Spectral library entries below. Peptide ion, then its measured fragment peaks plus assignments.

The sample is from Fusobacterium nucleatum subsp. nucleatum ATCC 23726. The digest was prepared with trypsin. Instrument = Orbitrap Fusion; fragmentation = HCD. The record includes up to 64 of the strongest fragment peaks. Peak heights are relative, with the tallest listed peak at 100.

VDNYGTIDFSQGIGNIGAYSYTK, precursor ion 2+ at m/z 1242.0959
[
mass: 1720.822 RelativeIntensity: 14 assignment: y_16
mass: 1606.793 RelativeIntensity: 13
mass: 1492.790 RelativeIntensity: 45
mass: 1461.651 RelativeIntensity: 13
mass: 1458.730 RelativeIntensity: 26 assignment: y_14
mass: 1354.674 RelativeIntensity: 12 assignment: y_13-17
mass: 1291.129 RelativeIntensity: 18
mass: 1290.646 RelativeIntensity: 12
mass: 1288.652 RelativeIntensity: 12
mass: 1194.748 RelativeIntensity: 20
mass: 1186.622 RelativeIntensity: 13 assignment: y_11
mass: 1138.550 RelativeIntensity: 14
mass: 1095.485 RelativeIntensity: 17
mass: 1073.528 RelativeIntensity: 78 assignment: y_10
mass: 1039.655 RelativeIntensity: 16
mass: 1028.546 RelativeIntensity: 17
mass: 1016.505 RelativeIntensity: 12 assignment: y_9
mass: 902.465 RelativeIntensity: 32 assignment: y_8
mass: 883.408 RelativeIntensity: 43
mass: 789.380 RelativeIntensity: 100 assignment: y_7
mass: 758.351 RelativeIntensity: 13
mass: 732.357 RelativeIntensity: 29 assignment: y_6
mass: 661.321 RelativeIntensity: 51 assignment: y_5
mass: 633.257 RelativeIntensity: 13 assignment: b_6-17
mass: 632.269 RelativeIntensity: 22 assignment: b_6-18
mass: 615.243 RelativeIntensity: 21
mass: 607.311 RelativeIntensity: 14
mass: 594.373 RelativeIntensity: 13
mass: 585.362 RelativeIntensity: 13
mass: 534.188 RelativeIntensity: 14
mass: 533.201 RelativeIntensity: 26
mass: 516.174 RelativeIntensity: 41
mass: 509.274 RelativeIntensity: 16
mass: 498.257 RelativeIntensity: 62 assignment: y_4
mass: 492.210 RelativeIntensity: 12 assignment: b_4
mass: 481.243 RelativeIntensity: 19
mass: 464.216 RelativeIntensity: 19 assignment: a_4
mass: 438.236 RelativeIntensity: 13
mass: 433.136 RelativeIntensity: 13
mass: 418.173 RelativeIntensity: 17
mass: 411.225 RelativeIntensity: 30 assignment: y_3
mass: 393.141 RelativeIntensity: 13 assignment: internal DNY
mass: 334.140 RelativeIntensity: 12
mass: 329.146 RelativeIntensity: 55 assignment: b_3
mass: 326.172 RelativeIntensity: 13
mass: 304.129 RelativeIntensity: 13
mass: 278.114 RelativeIntensity: 19 assignment: internal NY
mass: 277.155 RelativeIntensity: 28
mass: 258.145 RelativeIntensity: 13
mass: 251.150 RelativeIntensity: 23
mass: 250.119 RelativeIntensity: 21 assignment: internal NY-28
mass: 249.160 RelativeIntensity: 33
mass: 248.161 RelativeIntensity: 46 assignment: y_2
mass: 244.166 RelativeIntensity: 13
mass: 235.108 RelativeIntensity: 14 assignment: internal FS
mass: 230.150 RelativeIntensity: 12 assignment: y_2-18
mass: 230.077 RelativeIntensity: 27 assignment: internal DN
mass: 229.118 RelativeIntensity: 20 assignment: internal ID
mass: 228.135 RelativeIntensity: 13 assignment: internal NI
mass: 215.103 RelativeIntensity: 23 assignment: b_2
mass: 211.144 RelativeIntensity: 13
mass: 201.124 RelativeIntensity: 18 assignment: internal ID-28
mass: 175.119 RelativeIntensity: 17
mass: 173.452 RelativeIntensity: 37
]
How sure: 0.99

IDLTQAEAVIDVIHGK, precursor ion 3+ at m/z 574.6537
[
mass: 1151.641 RelativeIntensity: 18 assignment: y_11
mass: 1080.605 RelativeIntensity: 14 assignment: y_10
mass: 993.580 RelativeIntensity: 22
mass: 951.562 RelativeIntensity: 20 assignment: y_9
mass: 922.544 RelativeIntensity: 26
mass: 906.484 RelativeIntensity: 8
mass: 880.527 RelativeIntensity: 17 assignment: y_8
mass: 809.460 RelativeIntensity: 73
mass: 781.458 RelativeIntensity: 37 assignment: y_7
mass: 729.341 RelativeIntensity: 6
mass: 696.376 RelativeIntensity: 48
mass: 668.374 RelativeIntensity: 34 assignment: y_6
mass: 664.359 RelativeIntensity: 9
mass: 631.351 RelativeIntensity: 6 assignment: y_12-18^2
mass: 609.344 RelativeIntensity: 10
mass: 578.330 RelativeIntensity: 6
mass: 553.347 RelativeIntensity: 16 assignment: y_5
mass: 550.269 RelativeIntensity: 6
mass: 532.314 RelativeIntensity: 9
mass: 529.263 RelativeIntensity: 7
mass: 517.289 RelativeIntensity: 8
mass: 496.260 RelativeIntensity: 24
mass: 465.247 RelativeIntensity: 8 assignment: internal DVIH
mass: 454.278 RelativeIntensity: 19 assignment: y_4
mass: 425.240 RelativeIntensity: 5 assignment: b_4-18
mass: 419.230 RelativeIntensity: 23
mass: 401.219 RelativeIntensity: 11
mass: 391.234 RelativeIntensity: 8 assignment: y_7^2
mass: 383.157 RelativeIntensity: 7
mass: 367.234 RelativeIntensity: 7
mass: 349.191 RelativeIntensity: 27
mass: 348.192 RelativeIntensity: 17
mass: 341.194 RelativeIntensity: 61 assignment: y_3
mass: 339.203 RelativeIntensity: 20
mass: 330.167 RelativeIntensity: 5 assignment: internal DLT
mass: 328.187 RelativeIntensity: 9 assignment: internal VID
mass: 323.183 RelativeIntensity: 7 assignment: y_3-18
mass: 314.208 RelativeIntensity: 5 assignment: a_3
mass: 312.156 RelativeIntensity: 6 assignment: internal DLT-18
mass: 312.120 RelativeIntensity: 5
mass: 311.208 RelativeIntensity: 45
mass: 301.151 RelativeIntensity: 7 assignment: internal TQA
mass: 296.197 RelativeIntensity: 10
mass: 294.182 RelativeIntensity: 14
mass: 278.154 RelativeIntensity: 17
mass: 272.125 RelativeIntensity: 7 assignment: internal AEA
mass: 251.150 RelativeIntensity: 5
mass: 230.114 RelativeIntensity: 15
mass: 229.119 RelativeIntensity: 33 assignment: b_2
mass: 226.119 RelativeIntensity: 100
mass: 215.139 RelativeIntensity: 15
mass: 204.134 RelativeIntensity: 12 assignment: y_2
mass: 201.124 RelativeIntensity: 32 assignment: a_2
mass: 201.087 RelativeIntensity: 8
mass: 199.180 RelativeIntensity: 6
mass: 198.124 RelativeIntensity: 12
mass: 197.129 RelativeIntensity: 9
mass: 195.088 RelativeIntensity: 10
mass: 183.113 RelativeIntensity: 9
mass: 173.456 RelativeIntensity: 14
mass: 169.097 RelativeIntensity: 10
mass: 157.134 RelativeIntensity: 8
mass: 155.082 RelativeIntensity: 68
mass: 147.113 RelativeIntensity: 12 assignment: y_1
]
How sure: 0.95

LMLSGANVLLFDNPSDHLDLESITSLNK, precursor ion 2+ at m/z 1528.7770
[
mass: 1897.893 RelativeIntensity: 7 assignment: y_17
mass: 1782.873 RelativeIntensity: 9 assignment: y_16
mass: 1668.844 RelativeIntensity: 13 assignment: y_15
mass: 1651.826 RelativeIntensity: 8 assignment: y_15-17
mass: 1596.740 RelativeIntensity: 8
mass: 1482.702 RelativeIntensity: 9
mass: 1369.737 RelativeIntensity: 8 assignment: y_12
mass: 1232.680 RelativeIntensity: 7 assignment: y_11
mass: 1165.584 RelativeIntensity: 9
mass: 1140.518 RelativeIntensity: 12
mass: 1119.593 RelativeIntensity: 9 assignment: y_10
mass: 1039.484 RelativeIntensity: 8
mass: 1025.491 RelativeIntensity: 31
mass: 1004.560 RelativeIntensity: 8 assignment: y_9
mass: 924.438 RelativeIntensity: 10
mass: 899.501 RelativeIntensity: 12 assignment: b_9
mass: 882.480 RelativeIntensity: 9 assignment: b_9-17
mass: 786.419 RelativeIntensity: 32 assignment: b_8
mass: 769.392 RelativeIntensity: 15 assignment: b_8-17
mass: 762.437 RelativeIntensity: 12 assignment: y_7
mass: 712.354 RelativeIntensity: 10
mass: 687.351 RelativeIntensity: 10 assignment: b_7
mass: 670.323 RelativeIntensity: 15 assignment: b_7-17
mass: 656.304 RelativeIntensity: 7
mass: 655.380 RelativeIntensity: 10
mass: 642.335 RelativeIntensity: 8
mass: 638.355 RelativeIntensity: 9
mass: 626.301 RelativeIntensity: 7
mass: 610.359 RelativeIntensity: 7
mass: 574.270 RelativeIntensity: 10
mass: 573.310 RelativeIntensity: 9 assignment: b_6
mass: 562.322 RelativeIntensity: 22 assignment: y_5
mass: 542.294 RelativeIntensity: 14
mass: 526.238 RelativeIntensity: 10
mass: 525.267 RelativeIntensity: 15
mass: 523.255 RelativeIntensity: 9
mass: 497.272 RelativeIntensity: 8
mass: 478.226 RelativeIntensity: 9
mass: 461.272 RelativeIntensity: 17 assignment: y_4
mass: 460.224 RelativeIntensity: 12
mass: 455.264 RelativeIntensity: 7
mass: 455.192 RelativeIntensity: 7
mass: 443.223 RelativeIntensity: 11
mass: 440.287 RelativeIntensity: 7 assignment: internal NVLL
mass: 429.210 RelativeIntensity: 13
mass: 426.200 RelativeIntensity: 10
mass: 413.154 RelativeIntensity: 10
mass: 398.205 RelativeIntensity: 8
mass: 363.200 RelativeIntensity: 16
mass: 358.217 RelativeIntensity: 7 assignment: b_3
mass: 342.179 RelativeIntensity: 11 assignment: internal GANV
mass: 337.188 RelativeIntensity: 7
mass: 330.141 RelativeIntensity: 11 assignment: internal SGAN
mass: 327.203 RelativeIntensity: 10 assignment: internal NVL
mass: 295.111 RelativeIntensity: 15
mass: 284.160 RelativeIntensity: 11
mass: 267.116 RelativeIntensity: 9
mass: 261.156 RelativeIntensity: 19 assignment: y_2
mass: 254.151 RelativeIntensity: 7
mass: 245.132 RelativeIntensity: 19 assignment: b_2
mass: 217.137 RelativeIntensity: 17 assignment: a_2
mass: 175.119 RelativeIntensity: 11
mass: 173.455 RelativeIntensity: 100
mass: 173.445 RelativeIntensity: 8
]
How sure: 0.90

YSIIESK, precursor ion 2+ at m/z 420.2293
[
mass: 676.389 RelativeIntensity: 6 assignment: y_6
mass: 658.378 RelativeIntensity: 1 assignment: y_6-18
mass: 595.357 RelativeIntensity: 3
mass: 589.356 RelativeIntensity: 4 assignment: y_5
mass: 584.389 RelativeIntensity: 5
mass: 581.306 RelativeIntensity: 2
mass: 567.363 RelativeIntensity: 3
mass: 553.310 RelativeIntensity: 1
mass: 476.272 RelativeIntensity: 13 assignment: y_4
mass: 458.262 RelativeIntensity: 1 assignment: y_4-18
mass: 456.294 RelativeIntensity: 4
mass: 443.251 RelativeIntensity: 2 assignment: internal SIIE
mass: 363.188 RelativeIntensity: 10 assignment: y_3
mass: 356.219 RelativeIntensity: 1 assignment: internal IIE
mass: 345.178 RelativeIntensity: 23 assignment: y_3-18
mass: 330.167 RelativeIntensity: 3 assignment: internal IES
mass: 327.167 RelativeIntensity: 2
mass: 319.166 RelativeIntensity: 1
mass: 314.208 RelativeIntensity: 4 assignment: internal SII
mass: 312.156 RelativeIntensity: 2 assignment: internal IES-18
mass: 296.198 RelativeIntensity: 1 assignment: internal SII-18
mass: 291.171 RelativeIntensity: 2
mass: 251.103 RelativeIntensity: 5 assignment: b_2
mass: 243.134 RelativeIntensity: 7 assignment: internal IE
mass: 234.145 RelativeIntensity: 33 assignment: y_2
mass: 233.093 RelativeIntensity: 2 assignment: b_2-18
mass: 227.176 RelativeIntensity: 5 assignment: internal II
mass: 223.108 RelativeIntensity: 16 assignment: a_2
mass: 217.082 RelativeIntensity: 1 assignment: internal ES
mass: 216.135 RelativeIntensity: 7 assignment: y_2-18
mass: 215.139 RelativeIntensity: 4 assignment: internal IE-28
mass: 201.124 RelativeIntensity: 12 assignment: internal SI
mass: 199.181 RelativeIntensity: 7 assignment: internal II-28
mass: 199.108 RelativeIntensity: 2
mass: 199.072 RelativeIntensity: 1 assignment: internal ES-18
mass: 198.124 RelativeIntensity: 1
mass: 178.087 RelativeIntensity: 11
mass: 175.119 RelativeIntensity: 2
mass: 175.087 RelativeIntensity: 1
mass: 173.129 RelativeIntensity: 10 assignment: internal SI-28
mass: 155.082 RelativeIntensity: 7
mass: 147.113 RelativeIntensity: 12 assignment: y_1
mass: 147.044 RelativeIntensity: 3
mass: 143.118 RelativeIntensity: 1
mass: 136.080 RelativeIntensity: 1
mass: 136.076 RelativeIntensity: 100 assignment: imm Y
mass: 130.086 RelativeIntensity: 8 assignment: y_1-17
mass: 129.102 RelativeIntensity: 17 assignment: y_1-18
mass: 127.087 RelativeIntensity: 4
mass: 120.081 RelativeIntensity: 3
mass: 119.049 RelativeIntensity: 7
mass: 110.071 RelativeIntensity: 3
mass: 102.055 RelativeIntensity: 1 assignment: imm E
mass: 101.107 RelativeIntensity: 1 assignment: imm K
mass: 91.054 RelativeIntensity: 3
]
How sure: 0.99